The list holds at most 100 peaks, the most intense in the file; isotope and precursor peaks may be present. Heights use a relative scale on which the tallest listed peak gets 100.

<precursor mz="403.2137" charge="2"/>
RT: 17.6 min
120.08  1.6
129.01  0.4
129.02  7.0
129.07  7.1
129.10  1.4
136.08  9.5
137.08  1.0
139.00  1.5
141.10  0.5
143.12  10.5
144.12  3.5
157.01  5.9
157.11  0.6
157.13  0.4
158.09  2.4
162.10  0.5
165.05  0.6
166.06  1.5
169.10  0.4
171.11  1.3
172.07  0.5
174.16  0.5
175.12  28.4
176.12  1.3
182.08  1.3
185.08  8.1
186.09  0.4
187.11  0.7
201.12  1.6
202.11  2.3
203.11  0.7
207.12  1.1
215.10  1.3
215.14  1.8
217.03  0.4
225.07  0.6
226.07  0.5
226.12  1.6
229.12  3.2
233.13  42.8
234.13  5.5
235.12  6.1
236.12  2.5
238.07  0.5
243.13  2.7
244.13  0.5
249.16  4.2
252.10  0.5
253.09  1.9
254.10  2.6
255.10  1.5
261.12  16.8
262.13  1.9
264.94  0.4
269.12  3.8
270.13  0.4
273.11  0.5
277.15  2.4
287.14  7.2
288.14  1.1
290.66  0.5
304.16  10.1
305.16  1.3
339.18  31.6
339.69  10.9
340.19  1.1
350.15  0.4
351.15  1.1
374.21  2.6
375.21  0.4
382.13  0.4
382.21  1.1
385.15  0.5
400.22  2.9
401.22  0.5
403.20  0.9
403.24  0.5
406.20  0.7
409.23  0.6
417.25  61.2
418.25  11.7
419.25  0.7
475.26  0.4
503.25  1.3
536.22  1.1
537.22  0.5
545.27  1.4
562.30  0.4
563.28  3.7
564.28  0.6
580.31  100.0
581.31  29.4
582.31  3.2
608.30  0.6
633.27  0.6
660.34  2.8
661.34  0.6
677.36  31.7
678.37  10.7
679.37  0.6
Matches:
- GAPYIER (very strong)
Elemental formula: C36H56N10O11; Theoretical neutral mass: 804.4130 Da; Error: -0.2 ppm; Share of listed intensity explained: 83%; Cleavages seen: 5 of 6; Cleavage: one end was not made by the enzyme; Order taken from the database: G1-A2
What each peak is: y4 at 580.31, y3 at 417.25, int. PY-CO at 233.13, y5 at 677.36, y5²⁺ at 339.18, y4+i at 581.31, y1 at 175.12, int. PY at 261.12, y3+i at 418.25, y5²⁺+i at 339.69, y5+i at 678.37, y2 at 304.16, imm. Y at 136.08, y2-NH3 at 287.14, b2 at 129.07, int. PY-CO+i at 234.13, int. YI-CO at 249.16, y4-NH3 at 563.28, y4+2i at 582.31, y3-NH3 at 400.22, y5-NH3 at 660.34, int. IE at 243.13, int. PYI at 374.21, y1-NH3 at 158.09, int. YI at 277.15, int. PY+i at 262.13, int. IE-CO at 215.14, b3 at 226.12, y2+i at 305.16, int. PYIE at 503.25, y1+i at 176.12, y2-NH3+i at 288.14, y5²⁺+2i at 340.19, imm. Y+i at 137.08, int. YIE at 406.20, y3+2i at 419.25, y4-NH3+i at 564.28, y1-H2O at 157.11, y5+2i at 679.37, y3-NH3+i at 401.22, int. AP-CO at 141.10, y4²⁺ at 290.66, y4-H2O at 562.30, int. AP at 169.10

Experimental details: Live conidia washed in ammonium bicarbonate, shaved with trypsin for 5 min, filtered and dried; secreted proteins purified by C4 SPE and digested. Nano-RSLC C18 reversed-phase, Q Exactive Plus/HF, positive mode, Top10 DDA with HCD. The sample: material: resting conidia. Proteins were cut into peptides with trypsin.